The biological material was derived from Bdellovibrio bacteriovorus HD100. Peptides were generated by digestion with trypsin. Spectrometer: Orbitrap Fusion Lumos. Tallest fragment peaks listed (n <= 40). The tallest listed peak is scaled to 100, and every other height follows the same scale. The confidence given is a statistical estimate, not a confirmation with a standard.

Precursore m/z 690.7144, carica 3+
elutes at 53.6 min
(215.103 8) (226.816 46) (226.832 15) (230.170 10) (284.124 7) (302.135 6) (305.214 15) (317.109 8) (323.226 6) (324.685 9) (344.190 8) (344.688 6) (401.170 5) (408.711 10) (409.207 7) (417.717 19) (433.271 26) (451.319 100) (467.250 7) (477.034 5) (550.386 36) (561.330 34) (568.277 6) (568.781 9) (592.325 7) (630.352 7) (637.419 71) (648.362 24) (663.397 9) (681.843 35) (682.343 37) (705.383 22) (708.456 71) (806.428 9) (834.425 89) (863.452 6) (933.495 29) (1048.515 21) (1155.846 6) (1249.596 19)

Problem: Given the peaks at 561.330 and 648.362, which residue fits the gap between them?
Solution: It works out to 87.032, which fits serine (S) (residue mass 87.032).

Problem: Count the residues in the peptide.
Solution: A total of 14 residues.

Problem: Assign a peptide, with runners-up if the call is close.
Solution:
- (tmtpro)-QQSGEVDSNLASVK(tmtpro) (near certain, 99%)

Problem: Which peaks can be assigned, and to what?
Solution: 215.103 is internal-VD; 284.124 is internal-VDS-H2O; 302.135 is internal-VDS; 305.214 is intact tag; 317.109 is internal-DSN; 433.271 is b1; 451.319 is y1; 550.386 is y2; 561.330 is b2; 630.352 is b3-H2O; 637.419 is y3; 648.362 is b3; 705.383 is b4; 708.456 is y4; 806.428 is a5; 834.425 is b5; 933.495 is b6; 1048.515 is b7; 1249.596 is b9

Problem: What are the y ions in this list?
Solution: y1, y2, y3 and y4.